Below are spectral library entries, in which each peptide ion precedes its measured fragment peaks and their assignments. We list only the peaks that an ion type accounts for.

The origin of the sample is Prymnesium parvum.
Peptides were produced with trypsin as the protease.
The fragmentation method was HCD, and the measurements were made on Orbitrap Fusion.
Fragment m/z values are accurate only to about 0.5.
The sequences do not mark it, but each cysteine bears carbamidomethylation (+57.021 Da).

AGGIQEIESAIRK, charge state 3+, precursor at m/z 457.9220
129.1	47	b2
147.2	10	y1
186.1	19	b3
271.2	29	a4
299.2	20	b4
303.2	17	y2
416.3	18	y3
487.3	26	y4
537.3	10	y9^2
557.3	14	y5-17
574.4	89	y5
575.3	20	y5 iso1
622.3	10	y11^2
703.4	100	y6
816.5	53	y7
817.4	11	y7 iso1
945.6	61	y8
1073.6	21	y9
Probability correct: 99%

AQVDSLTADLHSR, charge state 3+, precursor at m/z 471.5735
172.1	7	a2
175.2	27	y1
183.1	63	b2-17
200.1	100	b2
256.6	5	y4^2
262.2	19	y2
382.1	7	y3-17
399.2	33	y3
400.7	9	y7^2
512.3	39	y4
627.3	28	y5
698.4	40	y6
715.4	6	b7
782.4	6	y7-17
799.4	42	y7
912.4	5	y8
999.6	6	y9
Probability correct: 99%

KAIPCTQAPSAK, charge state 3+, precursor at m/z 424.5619
129.1	94	y1-18
147.1	75	y1
157.1	26	b3^2
183.2	20	b2-17
200.1	26	b2
218.2	32	y2
285.2	32	a3
295.2	30	b3-18
305.2	32	y3
313.3	100	b3
402.2	85	y4
473.3	55	y5
601.3	17	y6
Probability correct: 99%

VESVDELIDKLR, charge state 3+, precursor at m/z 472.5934
158.1	7	y1-17
175.1	28	y1
201.2	100	a2
229.2	40	b2
288.2	10	y2
298.1	17	b3-18
316.2	4	b3
379.3	5	y6^2
399.3	8	y3-17
416.3	50	y3
514.3	7	y4-17
531.3	54	y4
594.3	16	y10^2
627.4	5	y5-17
644.4	85	y5
645.5	3	y5 iso1
649.9	15	y11-18^2
658.8	8	y11^2
757.5	48	y6
886.6	35	y7
983.5	6	y8-18
984.6	3	y8-18 iso1
1001.6	96	y8
1002.5	4	y8 iso1
1100.6	5	y9
Probability correct: 99%